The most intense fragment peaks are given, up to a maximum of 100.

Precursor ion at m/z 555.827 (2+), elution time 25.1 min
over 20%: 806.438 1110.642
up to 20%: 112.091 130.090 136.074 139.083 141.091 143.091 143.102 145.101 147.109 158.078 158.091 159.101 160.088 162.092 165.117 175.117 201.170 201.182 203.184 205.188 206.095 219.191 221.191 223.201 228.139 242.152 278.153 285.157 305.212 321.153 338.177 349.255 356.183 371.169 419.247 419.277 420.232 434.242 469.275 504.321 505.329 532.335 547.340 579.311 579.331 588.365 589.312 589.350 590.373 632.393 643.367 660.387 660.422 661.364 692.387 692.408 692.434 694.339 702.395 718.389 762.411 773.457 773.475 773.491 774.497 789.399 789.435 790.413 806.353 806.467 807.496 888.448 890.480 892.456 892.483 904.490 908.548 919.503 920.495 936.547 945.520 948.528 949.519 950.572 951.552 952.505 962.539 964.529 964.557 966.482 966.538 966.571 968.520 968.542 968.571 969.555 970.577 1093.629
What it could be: {"(+304.21)-NLGALYR": "99%"}
Modifications: an iTRAQ 8-plex tag on the N-terminus | Monoisotopic mass: 1109.6500 Da | Cleavages seen: 6 of 6 | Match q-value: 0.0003 | Order taken from the database: none
Fragment ions: 175.117: y1, 338.177: y2, 579.331: y5, 692.408: y6, 419.247: b1, 532.335: b2, 589.350: b3, 660.387: b4, 773.475: b5, 936.547: b6, 158.091: y1-NH3, 321.153: y2-NH3, 434.242: y3-NH3, 643.367: b4-NH3, 919.503: b6-NH3, 908.548: a6, 1110.642: prec, 136.074: imm Y, 305.212: whole tag

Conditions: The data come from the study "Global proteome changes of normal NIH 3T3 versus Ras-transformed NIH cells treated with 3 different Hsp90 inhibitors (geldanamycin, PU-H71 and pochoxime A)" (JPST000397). The specimen is from Mus musculus. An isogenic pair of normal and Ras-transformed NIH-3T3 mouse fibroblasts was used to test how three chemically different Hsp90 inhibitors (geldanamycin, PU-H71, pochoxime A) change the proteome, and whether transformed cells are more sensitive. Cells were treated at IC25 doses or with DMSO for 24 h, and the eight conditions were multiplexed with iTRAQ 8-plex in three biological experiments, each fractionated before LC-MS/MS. Sample details: material: cultured fibroblast cells; time: 24 h treatment; medium: DMEM with 10% fetal bovine serum; mixed in run: normal NIH-3T3 and Ras-transformed NIH-3T3 cells treated with vehicle (DMSO), geldanamycin, PU-H71 or pochoxime A. Digestion enzyme: trypsin. Instrument for these spectra: TripleTOF 5600.